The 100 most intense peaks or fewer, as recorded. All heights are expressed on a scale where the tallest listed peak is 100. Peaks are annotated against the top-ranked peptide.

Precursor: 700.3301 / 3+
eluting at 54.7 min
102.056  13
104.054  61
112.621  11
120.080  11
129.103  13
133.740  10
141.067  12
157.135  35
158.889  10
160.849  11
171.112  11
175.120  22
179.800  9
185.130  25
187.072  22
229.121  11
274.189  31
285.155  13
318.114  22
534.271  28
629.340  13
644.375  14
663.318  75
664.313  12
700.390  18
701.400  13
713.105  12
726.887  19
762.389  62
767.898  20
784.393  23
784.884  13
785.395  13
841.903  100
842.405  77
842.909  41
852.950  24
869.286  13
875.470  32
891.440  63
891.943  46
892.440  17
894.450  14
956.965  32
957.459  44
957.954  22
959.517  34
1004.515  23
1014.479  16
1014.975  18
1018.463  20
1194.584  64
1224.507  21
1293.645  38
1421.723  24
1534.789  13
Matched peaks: 175.12 = y1, 274.19 = y2, 534.27 = y4, 663.32 = y5, 762.39 = y6, 875.47 = y7, 1004.52 = y8, 784.39 = y13++, 841.90 = y14++, 891.44 = y15++, 956.97 = y16++, 1014.48 = y17++, 187.07 = b2, 318.11 = b3, 1224.51 = b11, 229.12 = int. VE, 102.06 = imm(E), 104.05 = imm(M), 842.41 = y14++ isotope, 842.91 = y14++ 2nd isotope, 891.94 = y15++ isotope, 892.44 = y15++ 2nd isotope, 957.46 = y16++ isotope, 957.95 = y16++ 2nd isotope, 1014.98 = y17++ isotope
Interpretation: ADMVDDAELLELVEMEVR, carrying a sodium ion in place of a proton (+21.982 Da) at an undetermined site
Conf.: highly likely
From protein: Elongation factor Tu (tuf, A0A1M6M036); Position in protein: 138-155; Precursor neutral mass: 2097.968 Da

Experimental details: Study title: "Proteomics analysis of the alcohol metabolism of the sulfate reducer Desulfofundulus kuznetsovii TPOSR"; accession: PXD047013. The biological material was derived from Desulfofundulus sp. TPOSR. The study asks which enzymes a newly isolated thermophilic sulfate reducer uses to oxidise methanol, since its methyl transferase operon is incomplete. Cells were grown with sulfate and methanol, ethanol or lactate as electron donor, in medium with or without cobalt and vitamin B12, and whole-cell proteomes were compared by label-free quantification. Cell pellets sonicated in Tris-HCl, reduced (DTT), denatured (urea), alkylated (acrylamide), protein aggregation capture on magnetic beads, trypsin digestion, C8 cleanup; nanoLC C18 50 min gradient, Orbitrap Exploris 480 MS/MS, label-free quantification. Experimental condition: strain: TPOSR (DSM 110707); genome: GCF_011393055.1; material: cells; treatment: lactate (20 mM) as electron donor; time: mid-exponential phase. The peptides result from digestion with trypsin. The instrument in this experiment was Orbitrap Exploris 480; ions were fragmented by HCD.